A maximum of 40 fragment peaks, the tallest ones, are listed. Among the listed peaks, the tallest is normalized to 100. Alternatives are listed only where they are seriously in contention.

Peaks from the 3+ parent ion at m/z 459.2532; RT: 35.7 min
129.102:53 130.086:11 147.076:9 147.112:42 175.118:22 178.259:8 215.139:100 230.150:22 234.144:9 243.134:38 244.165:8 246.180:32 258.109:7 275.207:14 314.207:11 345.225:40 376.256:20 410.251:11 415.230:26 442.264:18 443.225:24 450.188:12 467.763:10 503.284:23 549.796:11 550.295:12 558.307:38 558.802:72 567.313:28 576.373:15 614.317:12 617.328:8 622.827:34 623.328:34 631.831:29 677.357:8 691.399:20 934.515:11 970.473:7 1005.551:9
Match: LEQADKDTVTKK
Estimated confidence: secure
Mods: none; Monoisotopic mass: 1374.7355 Da; Error: +1.7 ppm; Share of listed intensity explained: 72%; Observed mass: 1374.738 Da
Interpreted peaks: 147.112 = y1, 275.207 = y2, 376.256 = y3, 576.373 = y5, 691.399 = y6, 410.251 = y7++, 934.515 = y8, 467.763 = y8++, 1005.551 = y9, 503.284 = y9++, 567.313 = y10++, 631.831 = y11++, 243.134 = b2, 129.102 = y1-H2O, 130.086 = y1-NH3, 558.307 = y10-H2O++, 558.802 = y10-NH3++, 622.827 = y11-H2O++, 623.328 = y11-NH3++, 215.139 = a2, 230.150 = TK internal, 258.109 = EQ internal, 443.225 = QADK internal

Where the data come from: Recorded for this sample: organism: Saccharomyces cerevisiae. Digested with trypsin. Method used for fragmentation: HCD.